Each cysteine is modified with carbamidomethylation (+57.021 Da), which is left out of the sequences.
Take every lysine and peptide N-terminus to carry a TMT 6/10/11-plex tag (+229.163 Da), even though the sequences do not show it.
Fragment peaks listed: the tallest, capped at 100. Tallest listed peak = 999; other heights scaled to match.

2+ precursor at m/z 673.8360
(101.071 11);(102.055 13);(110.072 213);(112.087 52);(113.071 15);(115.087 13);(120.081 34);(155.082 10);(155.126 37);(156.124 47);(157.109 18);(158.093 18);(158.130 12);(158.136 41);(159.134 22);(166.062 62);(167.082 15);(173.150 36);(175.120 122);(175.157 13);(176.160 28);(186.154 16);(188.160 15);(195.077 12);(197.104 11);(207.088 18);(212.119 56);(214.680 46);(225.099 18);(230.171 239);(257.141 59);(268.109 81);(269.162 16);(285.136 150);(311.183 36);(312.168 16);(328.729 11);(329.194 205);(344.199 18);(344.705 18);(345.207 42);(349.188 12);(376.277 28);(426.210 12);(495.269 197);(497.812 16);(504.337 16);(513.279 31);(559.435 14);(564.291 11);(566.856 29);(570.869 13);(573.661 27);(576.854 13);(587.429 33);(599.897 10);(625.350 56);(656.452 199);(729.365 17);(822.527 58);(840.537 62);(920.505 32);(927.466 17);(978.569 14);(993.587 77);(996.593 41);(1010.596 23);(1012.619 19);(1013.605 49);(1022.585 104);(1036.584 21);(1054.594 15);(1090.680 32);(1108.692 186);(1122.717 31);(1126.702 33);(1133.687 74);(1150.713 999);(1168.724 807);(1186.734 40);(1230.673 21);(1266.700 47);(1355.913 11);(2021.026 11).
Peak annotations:
y1 +R: 175.12
y3 +PG: 329.19
b1 +K: 587.43
y1-H2O: 157.11
y1-NH3: 158.09
y3-H2O: 311.18
y3-NH3: 312.17
y5-H3PO4: 495.27
b2-H3PO4: 656.45
b4-H3PO4: 920.51
a1: 559.44
Imm-R-NH3: 112.09
tag ion: 230.17
Likeliest peptide: KS(ph)PS(ph)PGR [almost certain]
Molecular formula: C46[13C]8H95N13[15N]2O20P2; Calculated monoisotopic mass: 1345.6562 Da; Precursor mass error: +0.9 ppm; Matched intensity: 22%; Cleavages seen: 3 of 6; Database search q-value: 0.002; Source protein: Pre-mRNA-splicing factor CWC22 homolog (CWC22, Q9HCG8); Residues: 90-96; Measured neutral mass: 1345.657 Da; Order taken from the database: S2-S4, P5-G6

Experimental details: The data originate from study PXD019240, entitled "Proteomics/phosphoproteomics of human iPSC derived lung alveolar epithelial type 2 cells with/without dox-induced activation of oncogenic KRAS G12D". This one is from Homo sapiens. Protein cleavage by trypsin. MS instrument: Q Exactive HF-X. The software merged each recognised isotope cluster into one peak at charge 1.